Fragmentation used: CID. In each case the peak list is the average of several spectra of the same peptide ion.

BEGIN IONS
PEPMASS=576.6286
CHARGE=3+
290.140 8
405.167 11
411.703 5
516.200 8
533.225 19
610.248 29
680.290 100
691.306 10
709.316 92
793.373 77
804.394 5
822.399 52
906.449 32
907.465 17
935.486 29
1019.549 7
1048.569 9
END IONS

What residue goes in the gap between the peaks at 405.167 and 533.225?
Spacing 128.058 -> glutamine (Q), residue mass 128.059.

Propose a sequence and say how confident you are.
{"AHTDAGGVILLFQDDR": "99%"}

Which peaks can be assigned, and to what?
y2 290.14
y3 405.17
b9^2 411.70
y4-NH3 516.20
y4 533.23
b7 610.25
y5 680.29
b8-H2O 691.31
b8 709.32
y6 793.37
b9-H2O 804.39
b9 822.40
y7 906.45
y7+i 907.47
b10 935.49
b11 1048.57

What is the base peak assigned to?
The ion at m/z 680.290 is y5, corresponding to the last 5 residues (FQDDR), charge 1+.

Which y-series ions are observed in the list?
y2, y3, y4, y5, y6 and y7.

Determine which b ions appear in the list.
b7, b8, b9, b10 and b11.